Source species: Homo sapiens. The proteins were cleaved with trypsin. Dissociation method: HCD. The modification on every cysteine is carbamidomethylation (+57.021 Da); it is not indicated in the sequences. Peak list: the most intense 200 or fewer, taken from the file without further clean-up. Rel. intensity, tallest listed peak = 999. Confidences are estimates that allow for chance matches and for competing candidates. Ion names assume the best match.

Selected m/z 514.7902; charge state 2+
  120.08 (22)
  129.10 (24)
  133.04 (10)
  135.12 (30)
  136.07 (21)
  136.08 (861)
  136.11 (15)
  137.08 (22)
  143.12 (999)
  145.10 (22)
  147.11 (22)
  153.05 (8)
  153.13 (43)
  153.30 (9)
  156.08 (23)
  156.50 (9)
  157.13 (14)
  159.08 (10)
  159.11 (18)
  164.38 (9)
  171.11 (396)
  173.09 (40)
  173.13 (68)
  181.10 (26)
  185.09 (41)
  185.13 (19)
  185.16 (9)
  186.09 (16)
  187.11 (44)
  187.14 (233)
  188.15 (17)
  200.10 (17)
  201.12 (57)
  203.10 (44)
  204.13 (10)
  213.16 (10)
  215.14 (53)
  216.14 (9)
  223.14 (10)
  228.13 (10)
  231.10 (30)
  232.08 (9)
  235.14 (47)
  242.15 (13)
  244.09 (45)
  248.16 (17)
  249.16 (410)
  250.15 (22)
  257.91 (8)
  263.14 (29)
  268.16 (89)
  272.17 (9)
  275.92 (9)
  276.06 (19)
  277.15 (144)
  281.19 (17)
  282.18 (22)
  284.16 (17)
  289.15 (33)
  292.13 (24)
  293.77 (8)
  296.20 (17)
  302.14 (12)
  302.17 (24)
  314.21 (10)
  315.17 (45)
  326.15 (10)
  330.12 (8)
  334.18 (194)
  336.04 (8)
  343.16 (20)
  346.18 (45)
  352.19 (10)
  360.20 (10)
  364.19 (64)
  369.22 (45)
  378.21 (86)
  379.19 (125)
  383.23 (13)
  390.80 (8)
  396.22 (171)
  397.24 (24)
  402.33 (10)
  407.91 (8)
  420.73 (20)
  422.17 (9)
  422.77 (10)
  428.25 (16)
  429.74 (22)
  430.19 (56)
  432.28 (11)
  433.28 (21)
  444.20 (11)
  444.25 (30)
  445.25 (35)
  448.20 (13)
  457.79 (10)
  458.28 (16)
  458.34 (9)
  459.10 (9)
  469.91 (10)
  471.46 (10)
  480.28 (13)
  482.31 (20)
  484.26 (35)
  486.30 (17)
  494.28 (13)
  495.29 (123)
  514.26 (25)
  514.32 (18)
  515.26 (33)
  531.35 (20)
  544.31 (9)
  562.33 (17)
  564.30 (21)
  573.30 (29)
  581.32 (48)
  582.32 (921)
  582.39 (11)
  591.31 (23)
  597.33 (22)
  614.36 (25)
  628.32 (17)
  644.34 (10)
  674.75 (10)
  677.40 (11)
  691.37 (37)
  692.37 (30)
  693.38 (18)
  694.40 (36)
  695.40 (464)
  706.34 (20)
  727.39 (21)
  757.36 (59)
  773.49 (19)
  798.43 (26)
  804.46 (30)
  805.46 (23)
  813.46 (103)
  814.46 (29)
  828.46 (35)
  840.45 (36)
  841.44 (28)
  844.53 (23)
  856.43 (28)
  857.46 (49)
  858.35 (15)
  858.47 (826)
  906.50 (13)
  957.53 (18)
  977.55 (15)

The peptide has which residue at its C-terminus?
Lysine (K)

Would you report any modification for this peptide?
Yes. To report: a heavy SILAC label on K9.

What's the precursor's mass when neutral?
1027.566 Da, the result of (m/z minus 1.00728) times 2.

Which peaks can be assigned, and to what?
153.13 [y1 +K[Label:13C(6)]] | 268.16 [y2 +D] | 396.22 [y3 +Q] | 495.29 [y4 +V] | 582.32 [y5 +S] | 695.40 [y6 +I] | 858.47 [y7 +Y] | 429.74 [y7^2+] | 957.53 [y8 +V] | 171.11 [b2 +AV] | 334.18 [b3 +Y] | 135.12 [y1-H2O] | 136.11 [y1-NH3] | 250.15 [y2-H2O] | 378.21 [y3-H2O] | 379.19 [y3-NH3] | 564.30 [y5-H2O] | 840.45 [y7-H2O] | 143.12 [a2] | 159.11 [internal SV-CO] | 173.13 [internal IS-CO] | 187.11 [internal SV] | 201.12 [internal IS] | 228.13 [internal VQ] | 235.14 [internal VY-CO] | 244.09 [internal QD] | 249.16 [internal YI-CO] | 263.14 [internal VY] | 277.15 [internal YI] | 315.17 [internal SVQ] | 343.16 [internal VQD] | 346.18 [internal YIS-H2O] | 364.19 [internal YIS] | 428.25 [internal ISVQ] | 430.19 [internal SVQD] | 136.08 [Imm-Y] | 137.08 [Imm-Y 13C] | 841.44 [y7-H2O 13C]

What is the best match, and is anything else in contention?
AVYISVQDK[Label:13C(6)]
Posterior probability: 99%